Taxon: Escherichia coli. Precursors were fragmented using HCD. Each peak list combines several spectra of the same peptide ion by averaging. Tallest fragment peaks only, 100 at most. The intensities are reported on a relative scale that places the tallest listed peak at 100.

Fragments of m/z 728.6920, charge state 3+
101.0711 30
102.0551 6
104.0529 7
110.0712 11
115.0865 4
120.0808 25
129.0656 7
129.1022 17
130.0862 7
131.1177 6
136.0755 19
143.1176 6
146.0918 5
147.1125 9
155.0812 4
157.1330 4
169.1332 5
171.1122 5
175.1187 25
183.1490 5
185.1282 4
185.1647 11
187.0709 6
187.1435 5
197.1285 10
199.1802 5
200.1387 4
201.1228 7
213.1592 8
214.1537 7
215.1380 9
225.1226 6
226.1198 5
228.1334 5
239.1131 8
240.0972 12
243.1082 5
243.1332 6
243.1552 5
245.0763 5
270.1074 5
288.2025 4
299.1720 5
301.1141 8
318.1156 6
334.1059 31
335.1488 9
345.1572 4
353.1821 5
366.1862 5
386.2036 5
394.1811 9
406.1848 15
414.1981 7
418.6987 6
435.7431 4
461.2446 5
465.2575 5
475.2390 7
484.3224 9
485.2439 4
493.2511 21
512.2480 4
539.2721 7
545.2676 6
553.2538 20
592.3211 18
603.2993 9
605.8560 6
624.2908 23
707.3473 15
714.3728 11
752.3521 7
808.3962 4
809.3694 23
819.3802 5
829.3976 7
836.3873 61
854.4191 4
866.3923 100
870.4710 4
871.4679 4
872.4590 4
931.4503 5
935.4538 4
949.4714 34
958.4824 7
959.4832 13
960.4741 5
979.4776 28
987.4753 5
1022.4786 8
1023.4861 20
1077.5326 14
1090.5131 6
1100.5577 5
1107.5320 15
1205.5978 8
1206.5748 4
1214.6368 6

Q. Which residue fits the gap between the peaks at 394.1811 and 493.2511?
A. Taking the difference yields 99.0700, in agreement with valine (V), residue mass 99.0684.

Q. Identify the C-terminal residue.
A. The residue is arginine (R).

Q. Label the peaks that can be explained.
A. 175.12 = y1 +R | 335.15 = y2 +C(cam) | 406.18 = y3 +A | 553.25 = y4 +F | 624.29 = y5 +A | 752.35 = y6 +Q | 809.37 = y7 +G | 866.39 = y8 +G | 979.48 = y9 +L | 1107.53 = y10 +Q | 394.18 = b4 | 493.25 = b5 +V | 592.32 = b6 +V | 707.35 = b7 +D | 836.39 = b8 +E | 418.70 = b8^2 | 949.47 = b9 +I | 475.24 = b9^2 | 1077.53 = b10 +Q | 539.27 = b10^2 | 1205.60 = b11 +Q | 603.30 = b11^2 | 1090.51 = y10-NH3 | 239.11 = b3-H2O | 240.10 = b3-NH3 | 931.45 = b9-H2O | 115.09 = a2 | 366.19 = a4 | 465.26 = a5 | 808.40 = a8 | 143.12 = internal-LG-CO | 171.11 = internal-LG | 215.14 = internal-EI-CO | 225.12 = internal-EI-H2O | 228.13 = internal-LGG | 243.11 = internal-GGQ | 243.13 = internal-EI | 245.08 = internal-DE | 299.17 = internal-QLG | 101.07 = imm. Q | 102.06 = imm. E | 110.07 = imm. H | 120.08 = imm. F

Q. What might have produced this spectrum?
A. AANHVVDEIQQLGGQAFAC(cam)R
ID confidence: 99%

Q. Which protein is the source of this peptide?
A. 7alpha-hydroxysteroid dehydrogenase (hdhA, P0AET8), residues 47 to 66.

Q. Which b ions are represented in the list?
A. b4, b5, b6, b7, b8, b9, b10 and b11.

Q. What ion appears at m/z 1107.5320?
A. The ion observed at m/z 1107.5320 is y10. It represents the last 10 residues (QLGGQAFACR), charge 1+.